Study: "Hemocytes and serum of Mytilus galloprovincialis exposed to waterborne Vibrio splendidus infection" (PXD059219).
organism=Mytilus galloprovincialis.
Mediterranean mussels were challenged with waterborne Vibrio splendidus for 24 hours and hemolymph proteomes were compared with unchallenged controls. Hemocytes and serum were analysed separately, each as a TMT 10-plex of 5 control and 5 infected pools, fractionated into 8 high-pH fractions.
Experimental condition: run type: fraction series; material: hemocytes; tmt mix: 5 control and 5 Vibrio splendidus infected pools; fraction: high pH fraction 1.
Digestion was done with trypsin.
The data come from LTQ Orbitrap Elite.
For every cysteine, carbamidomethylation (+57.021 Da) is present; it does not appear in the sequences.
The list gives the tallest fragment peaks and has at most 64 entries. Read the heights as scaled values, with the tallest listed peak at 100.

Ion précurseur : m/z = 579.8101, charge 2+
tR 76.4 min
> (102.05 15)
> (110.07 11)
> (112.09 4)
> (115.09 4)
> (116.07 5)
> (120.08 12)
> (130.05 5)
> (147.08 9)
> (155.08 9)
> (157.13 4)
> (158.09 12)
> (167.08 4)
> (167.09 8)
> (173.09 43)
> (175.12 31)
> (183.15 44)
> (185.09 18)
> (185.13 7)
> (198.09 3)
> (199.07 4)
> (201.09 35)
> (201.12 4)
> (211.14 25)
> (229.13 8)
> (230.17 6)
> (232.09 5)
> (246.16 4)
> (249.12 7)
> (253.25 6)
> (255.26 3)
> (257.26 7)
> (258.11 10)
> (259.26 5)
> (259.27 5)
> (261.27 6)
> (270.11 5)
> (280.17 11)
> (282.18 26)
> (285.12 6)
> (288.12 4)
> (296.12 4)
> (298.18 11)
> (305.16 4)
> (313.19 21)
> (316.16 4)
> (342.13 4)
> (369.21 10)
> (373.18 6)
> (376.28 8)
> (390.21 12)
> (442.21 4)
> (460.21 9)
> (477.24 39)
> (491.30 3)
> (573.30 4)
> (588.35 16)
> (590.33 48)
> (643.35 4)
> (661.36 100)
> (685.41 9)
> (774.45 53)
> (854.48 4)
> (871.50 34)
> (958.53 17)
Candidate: AESPLALSGSAR
Confidence in the match: 99%
Molecular formula: C48H83N15O18 | Monoisotopic mass: 1157.6041 Da | Precursor mass error: +1.4 ppm
Interpreted peaks: 102.05 -> imm(E) | 112.09 -> imm(R-NH3) | 157.13 -> internal-LA-CO | 158.09 -> y1-NH3 | 167.08 -> internal-SP-H2O | 173.09 -> a2 | 175.12 -> y1 | 183.15 -> internal-PL-CO | 185.09 -> internal-SP | 185.13 -> internal-LA | 201.09 -> b2 | 201.12 -> internal-LS | 211.14 -> internal-PL | 229.13 -> y2-NH3 | 232.09 -> internal-SGS | 246.16 -> y2 | 270.11 -> b3-H2O | 280.17 -> internal-SPL-H2O | 282.18 -> internal-PLA | 288.12 -> b3 | 298.18 -> internal-SPL | 316.16 -> y3-NH3 | 369.21 -> internal-SPLA | 373.18 -> y4-NH3 | 390.21 -> y4 | 460.21 -> y5-NH3 | 477.24 -> y5 | 573.30 -> y6-NH3 | 590.33 -> y6 | 643.35 -> y7-H2O | 661.36 -> y7 | 774.45 -> y8 | 854.48 -> y9-NH3 | 871.50 -> y9 | 958.53 -> y10